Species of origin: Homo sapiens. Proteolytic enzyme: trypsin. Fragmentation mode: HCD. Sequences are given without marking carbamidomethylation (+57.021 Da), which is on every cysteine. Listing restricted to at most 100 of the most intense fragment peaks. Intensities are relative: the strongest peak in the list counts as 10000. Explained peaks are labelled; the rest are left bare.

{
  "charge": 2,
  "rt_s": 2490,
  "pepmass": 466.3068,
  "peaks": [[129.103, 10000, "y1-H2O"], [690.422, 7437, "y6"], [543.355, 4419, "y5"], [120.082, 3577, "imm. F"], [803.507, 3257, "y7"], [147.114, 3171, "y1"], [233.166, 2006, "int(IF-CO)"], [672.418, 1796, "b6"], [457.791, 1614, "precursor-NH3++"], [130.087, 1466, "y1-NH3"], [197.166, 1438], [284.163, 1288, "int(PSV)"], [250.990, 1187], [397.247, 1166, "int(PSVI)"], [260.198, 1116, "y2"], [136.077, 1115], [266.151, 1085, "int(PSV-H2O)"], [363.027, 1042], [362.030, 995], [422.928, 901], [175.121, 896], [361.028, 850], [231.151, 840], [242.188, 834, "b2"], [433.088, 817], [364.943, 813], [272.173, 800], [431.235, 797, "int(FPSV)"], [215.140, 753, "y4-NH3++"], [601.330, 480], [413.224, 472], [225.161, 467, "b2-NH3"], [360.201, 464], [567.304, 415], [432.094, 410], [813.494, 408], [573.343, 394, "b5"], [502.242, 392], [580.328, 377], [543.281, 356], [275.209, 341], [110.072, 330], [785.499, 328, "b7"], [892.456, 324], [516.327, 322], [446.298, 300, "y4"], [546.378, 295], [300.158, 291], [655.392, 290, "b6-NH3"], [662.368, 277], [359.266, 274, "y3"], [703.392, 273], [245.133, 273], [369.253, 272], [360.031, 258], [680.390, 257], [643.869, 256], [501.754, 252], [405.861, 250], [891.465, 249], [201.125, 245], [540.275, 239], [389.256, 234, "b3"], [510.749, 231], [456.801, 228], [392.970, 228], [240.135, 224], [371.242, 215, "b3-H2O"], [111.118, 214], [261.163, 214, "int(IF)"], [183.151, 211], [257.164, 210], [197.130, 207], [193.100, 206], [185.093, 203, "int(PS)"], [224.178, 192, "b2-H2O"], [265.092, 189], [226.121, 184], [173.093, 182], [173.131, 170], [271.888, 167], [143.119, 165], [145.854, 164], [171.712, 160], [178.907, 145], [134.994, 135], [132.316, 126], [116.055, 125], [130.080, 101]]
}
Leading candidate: KIFPSVIK
ID confidence: almost certain, 99%
Alternative assignments: n/a
Mods: none
Elemental formula: C46H78N10O10
Calculated mass: 930.5902 Da
Error: +9.4 ppm
Share of listed intensity explained: 67%
Bonds covered: 7 of 7
Protein: E3 ubiquitin-protein ligase UBR1 (UBR1, Q8IWV7)
Residues: 192-199
Measured neutral mass: 930.599 Da
Residues whose order the peaks leave open: none